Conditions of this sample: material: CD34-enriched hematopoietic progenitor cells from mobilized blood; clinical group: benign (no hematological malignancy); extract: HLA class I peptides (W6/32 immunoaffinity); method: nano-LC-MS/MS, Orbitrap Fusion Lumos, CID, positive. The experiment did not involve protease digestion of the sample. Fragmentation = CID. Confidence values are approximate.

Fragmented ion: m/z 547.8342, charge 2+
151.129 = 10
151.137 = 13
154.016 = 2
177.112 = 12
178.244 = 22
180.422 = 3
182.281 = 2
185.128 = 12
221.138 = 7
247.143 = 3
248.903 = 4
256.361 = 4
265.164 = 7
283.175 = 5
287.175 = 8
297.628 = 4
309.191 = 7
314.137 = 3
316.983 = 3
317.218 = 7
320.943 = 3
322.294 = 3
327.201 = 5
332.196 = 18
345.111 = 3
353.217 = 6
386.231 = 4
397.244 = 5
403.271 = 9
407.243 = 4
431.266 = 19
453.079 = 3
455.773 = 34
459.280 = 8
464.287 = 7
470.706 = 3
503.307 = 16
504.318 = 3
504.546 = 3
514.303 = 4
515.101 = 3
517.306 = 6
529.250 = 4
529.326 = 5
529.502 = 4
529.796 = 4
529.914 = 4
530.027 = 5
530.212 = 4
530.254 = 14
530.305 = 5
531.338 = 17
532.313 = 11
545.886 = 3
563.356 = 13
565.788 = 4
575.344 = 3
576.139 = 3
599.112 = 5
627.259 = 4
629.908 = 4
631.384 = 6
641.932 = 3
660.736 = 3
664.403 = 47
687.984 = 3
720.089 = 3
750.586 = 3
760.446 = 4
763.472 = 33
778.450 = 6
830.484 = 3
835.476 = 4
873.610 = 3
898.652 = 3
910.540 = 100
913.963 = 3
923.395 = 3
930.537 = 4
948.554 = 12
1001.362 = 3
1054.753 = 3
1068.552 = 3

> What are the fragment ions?
185.13: b_2+, 247.14: internal FV, 317.22: y_3+, 332.20: b_3+, 403.27: a_4+, 431.27: b_4+, 455.77: y_8++, 464.29: y_4+, 503.31: y_9-H2O++, 504.32: a_5+, 514.30: b_5-H2O+, 532.31: b_5+, 563.36: y_5+, 631.38: b_6+, 664.40: y_6+, 760.45: b_7-H2O+, 763.47: y_7+, 778.45: b_7+, 835.48: b_8+, 910.54: y_8+, 930.54: b_9-H2O+, 948.55: b_9+

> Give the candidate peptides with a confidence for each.
ALFVTVFGLK [almost certain]

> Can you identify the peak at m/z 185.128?
The ion observed at m/z 185.128 is b_2+. It represents the first 2 residues (AL), charge 1+.

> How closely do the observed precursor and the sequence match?
Taking 547.8341 as the calculated m/z, the error equals +0.3 ppm.

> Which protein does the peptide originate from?
Transmembrane protein 107 (TMEM107, Q6UX40), residues 127 to 136.

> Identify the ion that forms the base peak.
What appears at m/z 910.540 is y_8+, namely the last 8 residues (FVTVFGLK), charge 1+.